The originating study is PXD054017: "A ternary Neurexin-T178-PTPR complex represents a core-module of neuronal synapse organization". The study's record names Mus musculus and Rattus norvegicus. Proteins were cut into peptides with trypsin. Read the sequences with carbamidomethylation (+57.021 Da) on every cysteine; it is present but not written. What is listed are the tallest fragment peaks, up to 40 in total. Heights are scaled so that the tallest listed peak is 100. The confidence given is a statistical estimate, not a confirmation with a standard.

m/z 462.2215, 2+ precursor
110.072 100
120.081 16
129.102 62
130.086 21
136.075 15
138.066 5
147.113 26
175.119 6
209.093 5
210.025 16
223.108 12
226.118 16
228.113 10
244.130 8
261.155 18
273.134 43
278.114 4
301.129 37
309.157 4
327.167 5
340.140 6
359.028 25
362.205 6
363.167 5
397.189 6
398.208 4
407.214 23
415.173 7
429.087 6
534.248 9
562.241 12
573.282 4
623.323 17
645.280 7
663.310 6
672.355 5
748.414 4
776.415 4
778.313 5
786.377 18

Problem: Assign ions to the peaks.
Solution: 147.113 (y1+ +K), 261.155 (y2+ +N), 362.205 (y3+ +T), 786.377 (y7+), 301.129 (b2+ +HY), 415.173 (b4+ +GG), 562.241 (b5+ +F), 129.102 (y1-H2O+), 130.086 (y1-NH3+), 244.130 (y2-NH3+), 340.140 (b3-H2O+), 645.280 (b6-H2O+), 273.134 (a2+), 534.248 (a5+), 278.114 (int. YGG), 363.167 (int. FTN), 110.072 (H immonium), 120.081 (F immonium), 136.075 (Y immonium)

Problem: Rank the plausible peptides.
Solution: HYGGFTNK 0.99